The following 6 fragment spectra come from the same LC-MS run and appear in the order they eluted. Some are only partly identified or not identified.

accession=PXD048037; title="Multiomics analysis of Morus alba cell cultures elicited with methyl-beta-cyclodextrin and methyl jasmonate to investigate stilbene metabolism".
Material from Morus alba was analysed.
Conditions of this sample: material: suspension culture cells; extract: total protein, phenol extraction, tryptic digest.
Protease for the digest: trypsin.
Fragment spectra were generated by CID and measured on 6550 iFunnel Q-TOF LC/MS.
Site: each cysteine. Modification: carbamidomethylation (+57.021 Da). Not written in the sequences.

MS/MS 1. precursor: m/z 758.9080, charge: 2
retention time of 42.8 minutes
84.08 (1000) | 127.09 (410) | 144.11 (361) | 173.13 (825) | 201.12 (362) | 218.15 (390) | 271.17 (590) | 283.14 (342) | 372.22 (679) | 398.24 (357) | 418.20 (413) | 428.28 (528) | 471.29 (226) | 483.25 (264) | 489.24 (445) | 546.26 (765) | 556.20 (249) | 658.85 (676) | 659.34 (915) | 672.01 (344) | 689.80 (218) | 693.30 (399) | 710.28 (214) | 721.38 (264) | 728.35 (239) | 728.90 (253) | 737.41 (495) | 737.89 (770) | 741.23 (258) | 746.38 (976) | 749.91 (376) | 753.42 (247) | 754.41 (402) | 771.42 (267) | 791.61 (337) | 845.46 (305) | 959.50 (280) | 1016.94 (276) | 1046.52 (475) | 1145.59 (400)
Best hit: TVK[Carbamyl]VSNVSLGANER
Match probability: 90%
Other contenders: none
Precursor mass error: +0.6 ppm
What each peak is: a2 = 173.13, int. VK[Carbamyl] = 271.17, b3 = 372.22, b4 = 471.29, y4 = 489.24, y5 = 546.26, y12^2 = 658.85, y6 = 659.34, y7 = 746.38, prec-18^2 = 749.91, b7-18 = 753.42, b7-17 = 754.41, b7 = 771.42, y8 = 845.46, y9 = 959.50, y10 = 1046.52, y11 = 1145.59

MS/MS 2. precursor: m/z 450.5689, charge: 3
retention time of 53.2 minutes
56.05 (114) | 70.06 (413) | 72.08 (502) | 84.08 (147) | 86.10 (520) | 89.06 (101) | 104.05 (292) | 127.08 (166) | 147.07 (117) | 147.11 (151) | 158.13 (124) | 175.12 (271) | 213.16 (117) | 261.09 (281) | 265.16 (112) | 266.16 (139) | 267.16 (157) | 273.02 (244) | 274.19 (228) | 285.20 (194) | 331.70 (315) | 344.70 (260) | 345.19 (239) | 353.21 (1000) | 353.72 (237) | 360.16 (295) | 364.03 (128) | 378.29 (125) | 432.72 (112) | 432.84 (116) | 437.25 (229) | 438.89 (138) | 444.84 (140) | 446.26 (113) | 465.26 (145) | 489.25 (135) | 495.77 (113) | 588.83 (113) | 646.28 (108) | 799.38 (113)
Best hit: MEVIGDPK[Carbamyl]YVR
Match probability: 90%
Other contenders: none
Precursor mass error: +2.9 ppm
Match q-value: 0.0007
What each peak is: imm. P = 70.06, imm. V = 72.08, imm. L/I = 86.10, imm. M = 104.05, y1 = 175.12, int. VI = 213.16, b2 = 261.09, y2 = 274.19, y5-17^2 = 344.70, y5^2 = 353.21, b3 = 360.16, y3 = 437.25, y8^2 = 495.77

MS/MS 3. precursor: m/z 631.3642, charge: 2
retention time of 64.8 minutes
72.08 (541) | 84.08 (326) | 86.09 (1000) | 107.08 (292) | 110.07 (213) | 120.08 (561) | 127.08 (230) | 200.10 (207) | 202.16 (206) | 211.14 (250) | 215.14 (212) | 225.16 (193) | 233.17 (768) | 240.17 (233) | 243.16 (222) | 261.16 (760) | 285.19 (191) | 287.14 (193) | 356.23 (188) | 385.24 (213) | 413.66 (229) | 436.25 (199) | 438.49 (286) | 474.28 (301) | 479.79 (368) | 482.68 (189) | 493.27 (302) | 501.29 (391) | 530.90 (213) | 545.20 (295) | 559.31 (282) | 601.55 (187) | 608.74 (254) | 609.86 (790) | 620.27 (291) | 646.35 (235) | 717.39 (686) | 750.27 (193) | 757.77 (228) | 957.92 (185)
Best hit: LFLK[Carbamyl]ASAELAR
Match probability: 40%
Other contenders: none
What each peak is: imm. L/I = 86.09, imm. F = 120.08, a2 = 233.17, b2 = 261.16, b3-18 = 356.23, y9^2 = 501.29, y5 = 559.31, y6 = 646.35, y7 = 717.39

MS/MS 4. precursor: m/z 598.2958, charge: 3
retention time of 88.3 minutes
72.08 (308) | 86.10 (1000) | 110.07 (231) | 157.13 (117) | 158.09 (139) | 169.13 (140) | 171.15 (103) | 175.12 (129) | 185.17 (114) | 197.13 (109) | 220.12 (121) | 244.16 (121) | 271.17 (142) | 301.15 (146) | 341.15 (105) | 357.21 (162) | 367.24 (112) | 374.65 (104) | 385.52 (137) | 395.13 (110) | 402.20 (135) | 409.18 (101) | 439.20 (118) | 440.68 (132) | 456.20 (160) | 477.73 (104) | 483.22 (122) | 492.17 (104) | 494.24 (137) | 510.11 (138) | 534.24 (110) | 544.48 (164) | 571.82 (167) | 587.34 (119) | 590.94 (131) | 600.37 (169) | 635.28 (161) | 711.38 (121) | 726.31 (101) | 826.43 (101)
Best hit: no peptide assigned

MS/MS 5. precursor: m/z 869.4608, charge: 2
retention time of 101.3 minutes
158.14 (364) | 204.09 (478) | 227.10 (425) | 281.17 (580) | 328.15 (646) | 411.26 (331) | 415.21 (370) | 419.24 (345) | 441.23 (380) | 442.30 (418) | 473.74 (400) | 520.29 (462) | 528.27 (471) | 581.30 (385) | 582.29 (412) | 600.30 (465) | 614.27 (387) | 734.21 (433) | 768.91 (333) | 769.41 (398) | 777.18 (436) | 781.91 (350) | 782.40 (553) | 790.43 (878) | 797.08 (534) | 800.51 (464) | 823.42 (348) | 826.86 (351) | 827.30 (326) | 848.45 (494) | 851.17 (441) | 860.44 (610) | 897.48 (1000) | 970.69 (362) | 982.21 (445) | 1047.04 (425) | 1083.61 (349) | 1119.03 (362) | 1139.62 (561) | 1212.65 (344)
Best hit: ASPETIAK[Carbamyl]YTLTMLR
Match probability: 40%
Other contenders: none
What each peak is: int. PET = 328.15, int. ETIA = 415.21, y3 = 419.24, y4 = 520.29, b6-18 = 581.30, y13-17^2 = 781.91, b14^2 = 782.40, y13^2 = 790.43, b8-18 = 823.42, prec-18^2 = 860.44, y7 = 897.48, y9 = 1139.62

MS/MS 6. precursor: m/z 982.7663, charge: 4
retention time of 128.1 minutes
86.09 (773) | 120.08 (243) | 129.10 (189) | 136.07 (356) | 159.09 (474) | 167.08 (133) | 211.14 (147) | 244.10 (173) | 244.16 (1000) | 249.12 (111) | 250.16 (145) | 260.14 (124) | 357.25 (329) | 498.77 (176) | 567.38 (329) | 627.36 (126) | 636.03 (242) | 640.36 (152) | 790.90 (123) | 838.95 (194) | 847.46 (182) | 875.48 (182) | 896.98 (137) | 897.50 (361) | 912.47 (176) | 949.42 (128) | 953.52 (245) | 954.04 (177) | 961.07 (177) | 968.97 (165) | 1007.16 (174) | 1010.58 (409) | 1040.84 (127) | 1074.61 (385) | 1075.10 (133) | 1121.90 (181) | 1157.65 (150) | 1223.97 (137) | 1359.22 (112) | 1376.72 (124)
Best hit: VPVLVHHDK[Carbamyl]PLAESQVILEYIDETWENYPILPK
Match probability: 35%
Other contenders: none
What each peak is: imm. L/I = 86.09, y1-18 = 129.10, imm. Y = 136.07, y2 = 244.16, y3 = 357.25, y5 = 567.38, b17^3 = 636.03, b15-17^2 = 838.95, b15^2 = 847.46, b16^2 = 896.98, b8 = 897.50, b17^2 = 953.52, b19^2 = 1074.61, b24-17^2 = 1376.72